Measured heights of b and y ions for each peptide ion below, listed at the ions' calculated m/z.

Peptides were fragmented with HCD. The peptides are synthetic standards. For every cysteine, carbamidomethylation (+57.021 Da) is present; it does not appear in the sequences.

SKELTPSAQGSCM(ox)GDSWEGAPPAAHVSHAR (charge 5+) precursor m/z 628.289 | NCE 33
173.092 1 b3++
175.119 5 y1
216.134 4 b2
246.156 1 y2
285.161 1 y5++
315.839 1 y9+++
345.177 3 b3
348.190 10 y10+++
353.691 3 y6++
383.215 1 y3
389.209 2 y7++
407.719 2 b8++
424.728 3 y8++
458.261 5 b4
470.247 6 y4
473.254 23 y9++
521.781 100 y10++
557.299 3 y11++
559.309 9 b5
563.269 1 y16+++
569.315 5 y5
582.276 2 y17+++
585.810 20 y12++
623.790 1 b12++
650.331 9 y13++
706.374 5 y6
743.393 4 b7
777.411 3 y7
786.887 2 y15++
814.430 4 b8
848.449 3 y8
942.489 2 b9
945.501 9 y9
1042.554 5 y10

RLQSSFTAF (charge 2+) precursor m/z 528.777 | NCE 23
166.086 100 y1
237.123 13 y2
410.719 7 b7++
446.238 16 b8++
719.383 9 b6
820.431 24 b7
891.468 62 b8

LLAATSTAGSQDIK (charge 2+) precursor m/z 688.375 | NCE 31
147.113 17 y1
227.175 100 b2
260.197 15 y2
298.213 66 b3
369.250 13 b4
375.224 8 y3
410.214 2 y8++
470.297 6 b5
503.282 7 y4
504.254 2 y10++
590.314 8 y5
647.336 39 y6
718.373 33 y7
819.421 34 y8
906.453 64 y9
1007.500 65 y10
1078.537 40 y11
1149.575 76 y12
1262.659 4 y13

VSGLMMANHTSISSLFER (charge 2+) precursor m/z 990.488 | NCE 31
175.119 37 y1
244.129 15 b3
304.162 11 y2
357.213 16 b4
451.230 18 y3
488.254 22 b5
588.804 14 y10++
619.294 11 b6
651.346 13 y5
681.344 13 y12++
738.378 51 y6
746.864 23 y13++
812.385 35 y14++
851.462 14 y7
868.927 15 y15++
897.437 37 y16++
938.494 57 y8
940.953 32 y17++
941.433 20 b9
1039.542 100 y9
1042.481 12 b10
1176.601 71 y10
1290.644 66 y11
1361.681 79 y12
1492.721 52 y13
1623.762 27 y14

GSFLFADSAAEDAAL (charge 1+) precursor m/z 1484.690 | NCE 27
292.129 20 b3
405.213 31 b4
552.282 30 b5
623.319 42 b6
738.346 39 b7
825.378 42 b8
896.415 87 b9
933.416 14 y10
967.452 90 b10
1080.484 18 y11
1096.495 67 b11
1211.521 67 b12
1282.559 100 b13
1353.596 61 b14

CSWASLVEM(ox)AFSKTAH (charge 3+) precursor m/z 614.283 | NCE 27
156.077 35 y1
248.070 42 b2
328.162 4 y3
434.149 24 b3
454.718 8 y8++
456.257 3 y4
505.186 8 b4
519.240 17 y9++
543.289 13 y5
568.774 22 y10++
625.316 23 y11++
668.832 62 y12++
690.357 15 y6
704.350 100 y13++
761.394 14 y7
797.390 73 y14++
804.371 3 b7
840.906 17 y15++
908.429 11 y8
1037.472 15 y9
1136.541 7 y10

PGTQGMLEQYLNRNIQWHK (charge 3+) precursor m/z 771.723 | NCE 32
147.113 29 y1
155.081 61 b2
256.129 42 b3
284.172 63 y2
384.188 31 b4
441.209 7 b5
470.251 21 y3
572.250 9 b6
598.310 14 y4
604.836 11 y9++
685.334 9 b7
750.397 35 y11++
801.888 14 b14++
814.376 10 b8
814.918 14 y12++
858.430 10 b15++
871.460 45 y13++
922.460 29 b16++
936.981 26 y14++
965.491 100 y15++
1015.499 15 b17++
1029.521 25 y16++
1080.044 30 y17++
1108.555 52 y18++
1371.728 8 y10

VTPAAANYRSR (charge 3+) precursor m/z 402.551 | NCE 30
175.119 7 y1
201.123 15 b2
262.151 1 y2
298.176 3 b3
348.183 1 y5++
383.701 5 y6++
419.220 27 y7++
454.738 63 y8++
503.265 100 y9++
553.789 6 y10++
695.358 1 y5
837.433 1 y7

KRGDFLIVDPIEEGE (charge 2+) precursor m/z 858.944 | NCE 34
148.060 23 y1
205.082 42 y2
285.203 5 b2
334.124 9 y3
342.225 1 b3
415.748 12 b7++
457.252 19 b4
463.167 13 y4
522.795 37 b9++
571.322 14 b10++
576.251 2 y5
604.320 6 b5
627.864 8 b11++
673.304 39 y6
692.385 12 b12++
717.404 21 b6
756.906 7 b13++
788.331 5 y7
830.488 29 b7
887.399 1 y8
929.557 30 b8
1044.584 100 b9
1141.636 2 b10
1254.720 8 b11
1383.763 1 b12

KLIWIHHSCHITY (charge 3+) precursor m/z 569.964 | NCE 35
182.081 94 y1
242.186 16 b2
283.129 100 y2
355.270 15 b3
459.200 4 y7++
464.779 1 b7++
508.295 2 b8++
527.730 7 y8++
533.272 5 y4
541.350 7 b4
584.272 6 y9++
588.311 10 b9++
654.434 9 b5
656.840 45 b10++
677.311 5 y10++
713.382 3 b11++
733.854 7 y11++
780.334 4 y6
790.396 5 y12++
917.393 9 y7
928.552 3 b7
1015.584 3 b8
1054.452 7 y8
1175.614 3 b9

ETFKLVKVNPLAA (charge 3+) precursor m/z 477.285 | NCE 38
161.092 100 y2
231.098 20 b2
274.176 2 y3
371.229 12 y4
378.166 4 b3
473.292 3 b8++
506.261 10 b4
530.313 29 b9++
578.840 12 b10++
600.379 6 y11++
619.345 24 b5
635.382 3 b11++
718.413 29 b6
811.504 2 y8
846.508 4 b7
945.577 4 b8
1059.620 4 b9